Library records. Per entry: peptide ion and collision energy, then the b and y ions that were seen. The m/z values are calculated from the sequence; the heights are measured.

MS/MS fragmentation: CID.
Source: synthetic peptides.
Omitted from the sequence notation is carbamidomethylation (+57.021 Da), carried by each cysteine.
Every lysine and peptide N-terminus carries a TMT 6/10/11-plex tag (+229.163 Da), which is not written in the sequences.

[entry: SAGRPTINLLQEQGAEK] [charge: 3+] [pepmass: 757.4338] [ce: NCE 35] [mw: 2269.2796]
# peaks
690.912: 1.00 "b11++"; 633.377: 0.67 "y4"; 819.462: 0.60 "b13++"; 626.882: 0.53 "b10++"; 376.276: 0.38 "y1"; 570.340: 0.35 "b9++"; 890.478: 0.32 "y6"; 505.318: 0.27 "y2";
948.013: 0.21 "b16++"; 883.492: 0.20 "b15++"; 847.973: 0.18 "b14++"; 513.798: 0.17 "b8++"; 576.355: 0.17 "y3"; 1018.537: 0.16 "y7"; 1252.757: 0.15 "b10"; 736.420: 0.10 "y11++";
977.550: 0.08 "y16++"; 1131.621: 0.08 "y8"; 1139.673: 0.06 "b9"; 912.546: 0.05 "b7"; 942.031: 0.05 "y15++"; 317.202: 0.04 "b1"; 456.777: 0.04 "b7++"; 601.362: 0.04 "b4";
761.435: 0.04 "y5"; 1026.589: 0.04 "b8"; 1358.748: 0.04 "y10"; 1380.816: 0.04 "b11"; 835.470: 0.03 "y13++"; 1244.705: 0.03 "y9"; 1509.859: 0.03 "b12"; 301.185: 0.02 "b4++";
388.239: 0.02 "b2"; 400.235: 0.02 "b6++"; 445.743: 0.02 "y6++"; 509.772: 0.02 "y7++"; 698.415: 0.02 "b5"; 786.943: 0.02 "y12++"; 913.520: 0.02 "y14++"; 288.681: 0.01 "y3++";
445.261: 0.01 "b3"; 622.856: 0.01 "y9++"; 799.462: 0.01 "b6"; 1694.939: 0.01 "b14"

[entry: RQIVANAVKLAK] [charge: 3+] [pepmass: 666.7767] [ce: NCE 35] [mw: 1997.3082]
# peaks
719.967: 1.00 "b9++"; 560.397: 0.84 "y3"; 807.029: 0.72 "y11++"; 776.509: 0.66 "b10++"; 376.276: 0.56 "y1"; 447.313: 0.56 "y2"; 911.562: 0.50 "b6"; 459.331: 0.38 "y4++";
636.924: 0.34 "y8++"; 812.027: 0.31 "b11++"; 917.655: 0.28 "y4"; 508.865: 0.25 "y5++"; 686.458: 0.25 "y9++"; 386.271: 0.22 "b1"; 456.285: 0.22 "b6++"; 544.384: 0.22 "y6++";
601.405: 0.22 "y7++"; 743.000: 0.22 "y10++"; 491.803: 0.19 "b7++"; 541.338: 0.16 "b8++"; 797.519: 0.16 "b5"; 1081.668: 0.16 "b8"; 627.414: 0.12 "b3"; 982.600: 0.12 "b7";
726.482: 0.06 "b4"; 1016.723: 0.06 "y5"; 399.263: 0.03 "b5++"; 514.330: 0.03 "b2"

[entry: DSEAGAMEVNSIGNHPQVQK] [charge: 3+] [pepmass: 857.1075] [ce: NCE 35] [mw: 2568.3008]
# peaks
828.514: 1.00 "y5"; 839.957: 0.21 "y13++"; 1020.451: 0.21 "b8"; 760.367: 0.18 "b6"; 1136.637: 0.15 "y8"; 871.404: 0.13 "b15++"; 1119.519: 0.13 "b9"; 376.276: 0.11 "y1";
504.334: 0.11 "y2"; 603.403: 0.10 "y3"; 561.272: 0.09 "b3"; 568.822: 0.09 "y8++"; 775.436: 0.09 "y12++"; 891.408: 0.09 "b7"; 414.761: 0.08 "y5++"; 1005.025: 0.08 "y17++";
632.309: 0.07 "b4"; 731.461: 0.07 "y4"; 1097.523: 0.07 "b19++"; 1233.562: 0.07 "b10"; 668.880: 0.06 "y10++"; 725.902: 0.06 "y11++"; 905.478: 0.06 "y14++"; 969.507: 0.06 "y16++";
345.197: 0.05 "b1"; 483.290: 0.05 "y6++"; 689.330: 0.05 "b5"; 983.960: 0.05 "b17++"; 1320.594: 0.05 "b11"; 1604.742: 0.05 "b14"; 625.364: 0.04 "y9++"; 965.573: 0.04 "y6";
1113.063: 0.04 "y19++"; 1433.678: 0.04 "b12"; 432.229: 0.03 "b2"; 540.312: 0.03 "y7++"; 1033.494: 0.03 "b18++"; 1079.616: 0.03 "y7"; 1490.699: 0.03 "b13"; 919.931: 0.02 "b16++";
940.996: 0.02 "y15++"; 1450.796: 0.02 "y11"; 1741.801: 0.02 "b15"; 1249.721: 0.01 "y9"; 1336.753: 0.01 "y10"

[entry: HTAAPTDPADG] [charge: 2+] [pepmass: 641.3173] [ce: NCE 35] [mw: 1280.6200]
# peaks
603.801: 1.00 "b10++"; 923.478: 0.85 "b7"; 610.351: 0.76 "b4"; 359.156: 0.52 "y4"; 672.284: 0.36 "y7"; 539.314: 0.28 "b3"; 546.288: 0.22 "b9++"; 462.243: 0.19 "b7++";
510.769: 0.14 "b8++"; 808.451: 0.14 "b6"; 915.405: 0.11 "y10"; 474.183: 0.10 "y5"; 743.321: 0.08 "y8"; 707.404: 0.07 "b5"; 354.206: 0.04 "b5++"; 468.277: 0.02 "b2";
262.103: 0.01 "y3"; 367.229: 0.01 "b1"

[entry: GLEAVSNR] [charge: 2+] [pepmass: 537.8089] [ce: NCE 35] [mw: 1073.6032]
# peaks
699.424: 1.00 "b5"; 600.355: 0.74 "b4"; 546.299: 0.66 "y5"; 900.499: 0.48 "b7"; 786.456: 0.35 "b6"; 675.342: 0.27 "y6"; 400.276: 0.22 "b2"; 175.119: 0.18 "y1";
287.192: 0.14 "b1"; 788.426: 0.14 "y7"; 376.194: 0.11 "y3"; 475.262: 0.09 "y4"; 289.162: 0.04 "y2"; 238.135: 0.03 "y4++"

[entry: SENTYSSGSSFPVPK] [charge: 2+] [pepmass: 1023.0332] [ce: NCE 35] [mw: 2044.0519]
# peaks
473.328: 1.00 "y2"; 1572.738: 0.53 "b13"; 669.450: 0.32 "y4"; 1376.617: 0.32 "b11"; 824.399: 0.16 "b5"; 1229.548: 0.13 "b10"; 1221.668: 0.11 "y10"; 911.431: 0.10 "b6";
816.518: 0.09 "y5"; 1142.516: 0.09 "b9"; 661.335: 0.08 "b4"; 376.276: 0.06 "y1"; 903.550: 0.06 "y6"; 990.582: 0.06 "y7"; 998.463: 0.06 "b7"; 1134.636: 0.06 "y9";
560.288: 0.05 "b3"; 1047.604: 0.05 "y8"; 1055.484: 0.05 "b8"; 446.245: 0.04 "b2"; 1384.731: 0.04 "y11"; 1473.670: 0.04 "b12"; 1599.822: 0.04 "y13"; 572.397: 0.02 "y3";
1485.779: 0.02 "y12"; 317.202: 0.01 "b1"

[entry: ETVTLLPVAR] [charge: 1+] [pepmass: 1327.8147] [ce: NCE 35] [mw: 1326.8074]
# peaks
886.545: 1.00 "b6"; 773.461: 0.66 "b5"; 969.609: 0.54 "y9"; 660.377: 0.34 "b4"; 1153.703: 0.19 "b9"; 1082.666: 0.14 "b8"; 868.561: 0.13 "y8"; 559.329: 0.12 "b3";
442.277: 0.06 "y4"; 460.260: 0.05 "b2"; 983.597: 0.04 "b7"; 555.361: 0.03 "y5"; 668.445: 0.03 "y6"; 769.493: 0.03 "y7"

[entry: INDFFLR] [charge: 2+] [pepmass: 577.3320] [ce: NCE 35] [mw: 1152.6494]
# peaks
572.324: 1.00 "b3"; 582.340: 0.99 "y4"; 866.461: 0.39 "b5"; 979.545: 0.27 "b6"; 719.393: 0.21 "b4"; 811.410: 0.17 "y6"; 175.119: 0.11 "y1"; 343.254: 0.11 "b1";
457.297: 0.08 "b2"; 435.271: 0.04 "y3"; 697.367: 0.04 "y5"; 288.203: 0.02 "y2"

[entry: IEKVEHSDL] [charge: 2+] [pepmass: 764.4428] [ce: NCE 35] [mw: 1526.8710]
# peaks
699.331: 1.00 "y6"; 597.866: 0.22 "b6++"; 529.337: 0.18 "b5++"; 1057.666: 0.12 "b5"; 641.382: 0.08 "b7++"; 1056.589: 0.05 "y7"; 471.220: 0.04 "y4"; 472.297: 0.04 "b2";
829.555: 0.04 "b3"; 928.623: 0.04 "b4"; 1185.631: 0.04 "y8"; 464.815: 0.03 "b4++"; 343.254: 0.02 "b1"; 600.262: 0.02 "y5"

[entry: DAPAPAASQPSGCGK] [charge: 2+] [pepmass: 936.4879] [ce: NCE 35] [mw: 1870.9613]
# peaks
834.434: 1.00 "y6"; 823.451: 0.88 "b7"; 1288.652: 0.70 "y11"; 1456.742: 0.49 "y13"; 1038.542: 0.43 "b9"; 584.324: 0.37 "b4"; 1527.779: 0.34 "y14"; 345.197: 0.27 "b1";
416.234: 0.27 "b2"; 1049.525: 0.27 "y8"; 1120.562: 0.20 "y9"; 752.414: 0.17 "b6"; 513.287: 0.13 "b3"; 650.349: 0.10 "y4"; 737.381: 0.10 "y5"; 910.483: 0.10 "b8";
644.829: 0.09 "y11++"; 764.393: 0.08 "y14++"; 1359.689: 0.08 "y12"; 433.297: 0.06 "y2"; 728.874: 0.06 "y13++"; 962.493: 0.06 "y7"; 1191.599: 0.05 "y10"; 1439.679: 0.05 "b13";
593.328: 0.04 "y3"; 376.276: 0.03 "y1"; 681.377: 0.03 "b5"; 1222.627: 0.03 "b11"; 1279.648: 0.03 "b12"; 1496.700: 0.02 "b14"; 680.348: 0.01 "y12++"; 1135.594: 0.01 "b10"

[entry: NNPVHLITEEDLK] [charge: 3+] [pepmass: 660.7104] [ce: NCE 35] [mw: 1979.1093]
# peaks
452.764: 1.00 "b6++"; 396.222: 0.76 "b5++"; 509.306: 0.73 "b7++"; 746.386: 0.62 "b11++"; 963.520: 0.58 "y6"; 376.276: 0.50 "y1"; 688.872: 0.44 "b10++"; 654.377: 0.42 "b4";
733.429: 0.32 "y4"; 489.360: 0.31 "y2"; 624.351: 0.31 "b9++"; 802.928: 0.29 "b12++"; 604.387: 0.27 "y3"; 862.472: 0.22 "y5"; 559.830: 0.20 "b8++"; 1076.604: 0.18 "y7";
791.436: 0.11 "b5"; 458.256: 0.09 "b2"; 904.520: 0.07 "b6"; 761.938: 0.05 "y11++"; 538.805: 0.04 "y7++"; 595.348: 0.04 "y8++"; 1189.688: 0.04 "y8"; 555.309: 0.03 "b3";
713.411: 0.03 "y10++"; 344.213: 0.02 "b1"; 431.740: 0.02 "y5++"; 482.263: 0.02 "y6++"; 818.959: 0.02 "y12++"; 1017.604: 0.02 "b7"; 302.697: 0.01 "y3++"; 367.218: 0.01 "y4++";
1326.747: 0.01 "y9"

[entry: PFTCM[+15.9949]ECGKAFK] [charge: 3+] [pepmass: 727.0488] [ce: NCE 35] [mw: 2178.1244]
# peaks
1011.448: 1.00 "b6"; 584.849: 0.56 "y6++"; 376.276: 0.23 "y1"; 474.291: 0.19 "b2"; 504.834: 0.19 "y5++"; 793.383: 0.19 "b9++"; 649.371: 0.18 "y7++"; 853.427: 0.18 "y10++";
594.381: 0.17 "y3"; 523.344: 0.16 "y2"; 902.435: 0.14 "b11++"; 926.962: 0.13 "y11++"; 828.901: 0.12 "b10++"; 802.904: 0.10 "y9++"; 1297.734: 0.10 "y7"; 575.339: 0.09 "b3";
735.370: 0.07 "b4"; 951.639: 0.04 "y4"; 476.323: 0.03 "y4++"; 882.405: 0.02 "b5"; 1008.661: 0.02 "y5"; 1168.691: 0.02 "y6"; 1171.478: 0.02 "b7"

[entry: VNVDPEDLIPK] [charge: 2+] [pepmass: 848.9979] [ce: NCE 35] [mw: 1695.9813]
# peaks
657.377: 1.00 "b4"; 473.328: 0.93 "y2"; 1040.619: 0.54 "y7"; 1224.667: 0.44 "b9"; 998.499: 0.32 "b7"; 699.497: 0.17 "y4"; 1111.583: 0.15 "b8"; 376.276: 0.11 "y1";
443.282: 0.06 "b2"; 472.287: 0.06 "y6++"; 542.350: 0.06 "b3"; 586.413: 0.06 "y3"; 814.524: 0.05 "y5"; 1155.646: 0.05 "y8"; 329.239: 0.04 "b1"; 883.472: 0.04 "b6";
1368.757: 0.04 "y10"

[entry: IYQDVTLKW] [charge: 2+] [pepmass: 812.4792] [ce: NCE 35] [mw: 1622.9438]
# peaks
710.434: 1.00 "b8++"; 749.403: 0.34 "b4"; 875.555: 0.23 "y5"; 1281.704: 0.17 "y8"; 776.487: 0.13 "y4"; 343.254: 0.12 "b1"; 562.355: 0.11 "y2"; 990.582: 0.09 "y6";
675.439: 0.08 "y3"; 848.472: 0.07 "b5"; 1118.641: 0.07 "y7"; 506.318: 0.06 "b2"; 634.376: 0.06 "b3"; 949.519: 0.05 "b6"; 1062.603: 0.05 "b7"